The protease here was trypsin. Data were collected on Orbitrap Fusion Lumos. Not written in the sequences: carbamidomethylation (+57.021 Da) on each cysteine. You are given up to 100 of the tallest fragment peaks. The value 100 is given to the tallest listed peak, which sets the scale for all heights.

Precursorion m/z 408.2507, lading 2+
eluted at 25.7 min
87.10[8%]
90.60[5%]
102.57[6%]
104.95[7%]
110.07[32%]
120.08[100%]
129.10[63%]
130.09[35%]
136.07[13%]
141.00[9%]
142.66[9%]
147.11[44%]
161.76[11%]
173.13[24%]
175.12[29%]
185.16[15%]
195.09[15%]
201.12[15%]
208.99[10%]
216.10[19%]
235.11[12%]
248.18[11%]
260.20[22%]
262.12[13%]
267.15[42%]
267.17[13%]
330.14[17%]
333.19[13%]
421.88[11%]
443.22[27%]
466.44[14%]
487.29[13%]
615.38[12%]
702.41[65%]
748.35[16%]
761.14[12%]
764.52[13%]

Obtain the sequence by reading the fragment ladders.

Precursor m/z = 408.2507, charge = 2+, neutral mass = 814.487 Da.

y ions: C-terminus first, starting mass water plus a proton (19.018):
y1 147.11: +128.09 = K
y2 260.20: +113.09 = L/I
y(n) 615.38: +355.18 = a gap, left open
y(n) 702.41: +87.03 = S
Subtract the last y ion from the whole peptide (MH+): 113.08 = L/I

The b series is read from the N-terminus and starts from a proton (1.007):
b2 201.12: +200.11 = perhaps L/I + S, or T + V (order unknown)
b4 443.22: +242.10 = perhaps N + Q (order unknown)
The gap from the last b ion to the whole peptide (MH+, less water) is 354.26, which corresponds to a gap, left open

Given the precursor mass, the b ion at 443.22 and the y ion at 260.20 break bonds that are 113.08 apart: L/I

Together the steps give LS[242.10 Da]LLK, with each open stretch written as its mass. L = Leu or Ile.

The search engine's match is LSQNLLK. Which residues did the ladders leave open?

The gap of 242.10 is QN, calculated 242.102.
Calculated mass 814.491 Da; observed 814.487 Da.

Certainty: very likely
Peaks accounted for: 129.10: y1-H2O, 130.09: y1-NH3, 147.11: y1, 173.13: a2, 201.12: b2, 260.20: y2, 330.14: int SQN, 443.22: b4, 615.38: y5, 702.41: y6